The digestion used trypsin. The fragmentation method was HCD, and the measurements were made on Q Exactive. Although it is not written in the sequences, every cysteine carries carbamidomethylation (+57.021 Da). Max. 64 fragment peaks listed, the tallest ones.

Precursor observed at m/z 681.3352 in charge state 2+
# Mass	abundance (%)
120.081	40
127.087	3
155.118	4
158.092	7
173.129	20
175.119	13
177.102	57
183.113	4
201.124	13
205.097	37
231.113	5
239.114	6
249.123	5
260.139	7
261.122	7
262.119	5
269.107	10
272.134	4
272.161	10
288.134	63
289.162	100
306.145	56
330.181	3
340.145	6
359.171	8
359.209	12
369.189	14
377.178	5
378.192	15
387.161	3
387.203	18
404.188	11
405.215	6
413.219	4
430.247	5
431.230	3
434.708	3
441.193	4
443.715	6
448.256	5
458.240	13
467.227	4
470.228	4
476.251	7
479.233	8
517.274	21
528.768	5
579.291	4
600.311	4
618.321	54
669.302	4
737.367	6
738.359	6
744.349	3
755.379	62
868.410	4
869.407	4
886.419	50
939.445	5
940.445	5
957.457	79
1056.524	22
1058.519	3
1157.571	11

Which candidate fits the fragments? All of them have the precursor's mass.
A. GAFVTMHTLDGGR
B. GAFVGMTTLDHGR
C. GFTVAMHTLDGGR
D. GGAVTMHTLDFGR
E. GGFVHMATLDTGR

Candidate C. How many b and y ions match? 11 for A, 1 for B, 20 for C, 1 for D and 2 for E.

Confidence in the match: very strong
Annotated peaks:
immonium F	120.081
y1-17	158.092
int(TV-28)	173.129
y1	175.119
a2	177.102
int(TV-18)	183.113
int(TV)	201.124
b2	205.097
int(FT-18)	231.113
int(HT)	239.114
int(FT)	249.123
int(MH)	269.107
y3-17	272.134
int(TVA)	272.161
b3-18	288.134
y3	289.162
b3	306.145
int(AMH)	340.145
y7-18(2+)	369.189
y7(2+)	378.192
y4-17	387.161
b4-18	387.203
y4	404.188
b4	405.215
y8-18(2+)	434.708
int(AMHT)	441.193
y8(2+)	443.715
a5	448.256
b5-18	458.240
int(HTLD)	467.227
y9-18(2+)	470.228
b5	476.251
y9(2+)	479.233
y5	517.274
y10(2+)	528.768
y11(2+)	579.291
y6-18	600.311
y6	618.321
y7-18	737.367
y7-17	738.359
b7	744.349
y7	755.379
y8-18	868.410
y8	886.419
y9-18	939.445
y9-18 13C	940.445
y9	957.457
y10	1056.524
y11	1157.571